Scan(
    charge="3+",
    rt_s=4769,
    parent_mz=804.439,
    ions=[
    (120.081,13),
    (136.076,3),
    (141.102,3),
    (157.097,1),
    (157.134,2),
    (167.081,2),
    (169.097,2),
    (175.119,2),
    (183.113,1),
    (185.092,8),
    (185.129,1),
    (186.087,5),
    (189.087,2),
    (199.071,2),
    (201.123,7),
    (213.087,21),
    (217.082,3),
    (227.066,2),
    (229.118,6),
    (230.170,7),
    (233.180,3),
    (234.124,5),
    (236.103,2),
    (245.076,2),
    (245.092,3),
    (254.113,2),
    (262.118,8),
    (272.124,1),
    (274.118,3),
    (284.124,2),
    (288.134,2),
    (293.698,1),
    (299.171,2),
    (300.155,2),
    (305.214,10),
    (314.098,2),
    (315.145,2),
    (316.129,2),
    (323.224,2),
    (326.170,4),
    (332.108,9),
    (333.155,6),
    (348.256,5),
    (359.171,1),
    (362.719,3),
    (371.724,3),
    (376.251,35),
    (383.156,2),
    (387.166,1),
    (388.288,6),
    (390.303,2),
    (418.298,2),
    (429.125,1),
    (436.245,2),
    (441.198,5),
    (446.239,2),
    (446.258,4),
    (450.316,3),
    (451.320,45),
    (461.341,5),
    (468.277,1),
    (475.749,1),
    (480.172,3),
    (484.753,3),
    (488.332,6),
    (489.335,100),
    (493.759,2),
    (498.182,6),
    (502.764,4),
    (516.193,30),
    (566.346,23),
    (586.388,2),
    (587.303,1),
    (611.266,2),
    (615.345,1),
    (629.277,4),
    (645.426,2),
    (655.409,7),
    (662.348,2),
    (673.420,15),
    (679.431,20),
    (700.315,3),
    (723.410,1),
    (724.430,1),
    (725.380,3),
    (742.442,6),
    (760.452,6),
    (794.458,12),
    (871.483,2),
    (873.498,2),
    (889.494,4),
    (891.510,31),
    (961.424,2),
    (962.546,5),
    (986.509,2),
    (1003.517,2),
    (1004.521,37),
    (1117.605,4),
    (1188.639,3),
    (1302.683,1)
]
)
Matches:
1. (+304.21)-ALPSSEDLANFAPDLDK(+304.21) (99%)
Modified residues: a TMTpro tag on the N-terminus and a TMTpro tag on K17; Formula: C95[13C]14H173N21[15N]4O35; Share of listed intensity explained: 84%; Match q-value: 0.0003
Ion assignments: b2 (489.335); y1 (451.320); b7 (1004.521); b1 (376.251); y5 (891.510); internal PSSED (516.193); y2 (566.346); internal PD (213.087); y3 (679.431); b4 (673.420); imm(F) (120.081); y4 (794.458); whole tag (305.214); internal SED (332.108); internal PS (185.092); internal NF (262.118); b4-H2O (655.409); internal DL-CO (201.123); b5-H2O (742.442); internal ANF (333.155); b5 (760.452); internal DL (229.118); internal NF-CO (234.124); y6 (962.546); a2 (461.341); a1 (348.256); internal AN (186.087); internal PDLD (441.198); b6 (889.494); internal PSSEDL (629.277); b8 (1117.605); internal PDL (326.170); y5²⁺ (446.258); internal SE (217.082); internal AP-CO (141.102); b9 (1188.639); internal PS-H2O (167.081); internal ED (245.076); internal SED-H2O (314.098); y5-H2O (873.498); internal SE-H2O (199.071); b7-H2O (986.509); internal APD (284.124); internal AP (169.097); internal ED-H2O (227.066); b3 (586.388); a4 (645.426); internal DLA (300.155); internal LANF (446.239); b6-H2O (871.483); internal LAN (299.171); internal LA-CO (157.134); internal PSS-H2O (254.113); internal SE-CO (189.087); internal LA (185.129); b10 (1302.683); internal PS-CO (157.097); internal PSS (272.124)

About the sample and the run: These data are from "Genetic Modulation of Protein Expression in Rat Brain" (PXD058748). Organism(s): Rattus norvegicus. The sample: material: whole brain. The protease here was trypsin. Instrument: Orbitrap Fusion (fragmentation by HCD).